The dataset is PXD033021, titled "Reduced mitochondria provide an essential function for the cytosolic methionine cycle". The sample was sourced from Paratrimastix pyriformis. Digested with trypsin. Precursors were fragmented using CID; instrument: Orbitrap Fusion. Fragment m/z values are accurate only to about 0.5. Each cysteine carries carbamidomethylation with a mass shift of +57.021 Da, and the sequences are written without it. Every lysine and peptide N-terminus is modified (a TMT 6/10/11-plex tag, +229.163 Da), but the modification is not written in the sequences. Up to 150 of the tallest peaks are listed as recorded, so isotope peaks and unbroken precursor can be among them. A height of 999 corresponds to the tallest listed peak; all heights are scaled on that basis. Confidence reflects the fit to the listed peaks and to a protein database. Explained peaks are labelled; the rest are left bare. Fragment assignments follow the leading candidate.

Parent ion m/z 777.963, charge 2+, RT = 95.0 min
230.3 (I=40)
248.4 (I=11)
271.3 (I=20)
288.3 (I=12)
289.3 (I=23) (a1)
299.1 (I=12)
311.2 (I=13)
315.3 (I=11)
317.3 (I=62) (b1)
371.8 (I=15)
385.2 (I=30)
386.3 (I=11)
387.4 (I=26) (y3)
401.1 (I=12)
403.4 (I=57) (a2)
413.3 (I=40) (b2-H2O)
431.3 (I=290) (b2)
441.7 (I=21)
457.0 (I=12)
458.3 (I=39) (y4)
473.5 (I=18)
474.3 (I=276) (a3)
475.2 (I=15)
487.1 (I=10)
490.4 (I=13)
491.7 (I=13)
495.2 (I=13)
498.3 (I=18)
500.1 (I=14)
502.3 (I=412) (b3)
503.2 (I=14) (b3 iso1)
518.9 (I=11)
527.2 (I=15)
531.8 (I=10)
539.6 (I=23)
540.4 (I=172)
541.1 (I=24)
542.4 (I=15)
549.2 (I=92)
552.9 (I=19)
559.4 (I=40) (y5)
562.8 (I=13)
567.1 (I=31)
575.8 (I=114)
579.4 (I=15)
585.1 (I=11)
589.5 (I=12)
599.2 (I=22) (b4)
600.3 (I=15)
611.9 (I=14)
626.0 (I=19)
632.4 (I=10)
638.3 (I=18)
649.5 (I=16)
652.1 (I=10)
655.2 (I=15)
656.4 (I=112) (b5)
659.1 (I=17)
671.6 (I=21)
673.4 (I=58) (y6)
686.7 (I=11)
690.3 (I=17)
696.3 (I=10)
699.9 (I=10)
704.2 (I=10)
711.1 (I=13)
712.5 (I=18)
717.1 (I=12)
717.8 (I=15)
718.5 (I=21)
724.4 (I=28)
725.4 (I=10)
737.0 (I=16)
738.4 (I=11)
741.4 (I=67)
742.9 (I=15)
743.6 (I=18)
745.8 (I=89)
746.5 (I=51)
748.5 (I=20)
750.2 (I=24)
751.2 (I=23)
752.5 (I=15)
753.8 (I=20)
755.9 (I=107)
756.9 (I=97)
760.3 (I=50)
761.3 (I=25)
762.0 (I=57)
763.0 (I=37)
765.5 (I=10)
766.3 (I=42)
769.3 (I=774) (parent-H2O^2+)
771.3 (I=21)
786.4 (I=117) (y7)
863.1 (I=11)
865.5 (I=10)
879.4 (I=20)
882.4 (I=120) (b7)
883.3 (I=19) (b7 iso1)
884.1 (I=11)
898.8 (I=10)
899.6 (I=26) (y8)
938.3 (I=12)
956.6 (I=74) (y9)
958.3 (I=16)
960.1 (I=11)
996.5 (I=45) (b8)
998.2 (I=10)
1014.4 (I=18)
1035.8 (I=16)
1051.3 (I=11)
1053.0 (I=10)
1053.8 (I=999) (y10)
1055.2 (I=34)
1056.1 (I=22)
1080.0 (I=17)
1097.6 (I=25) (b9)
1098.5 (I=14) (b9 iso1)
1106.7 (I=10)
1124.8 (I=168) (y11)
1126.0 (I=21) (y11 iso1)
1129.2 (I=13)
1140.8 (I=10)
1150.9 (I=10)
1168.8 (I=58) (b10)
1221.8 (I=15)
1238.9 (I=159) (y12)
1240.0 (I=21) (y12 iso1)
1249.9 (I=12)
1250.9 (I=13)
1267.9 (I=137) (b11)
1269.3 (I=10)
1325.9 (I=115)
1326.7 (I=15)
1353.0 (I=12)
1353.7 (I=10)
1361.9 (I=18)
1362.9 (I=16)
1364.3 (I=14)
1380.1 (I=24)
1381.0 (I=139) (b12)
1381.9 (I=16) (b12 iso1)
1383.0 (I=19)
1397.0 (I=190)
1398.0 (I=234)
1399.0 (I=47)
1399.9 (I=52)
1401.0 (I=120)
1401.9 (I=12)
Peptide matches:
1) SNAPGILNTAVIR, probability 99%
Formula: C65[13C]4H120N19[15N]O20; Calculated monoisotopic mass: 1553.9092 Da; Matched intensity: 57%; Cleavages seen: 12 of 12; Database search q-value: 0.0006; Protein match: 3-beta hydroxysteroid dehydrogenase (PAPYR_2135, A0ABQ8UQW1); Taxon: Paratrimastix pyriformis; Observed mass: 1553.911 Da; Stretches of unproven order: none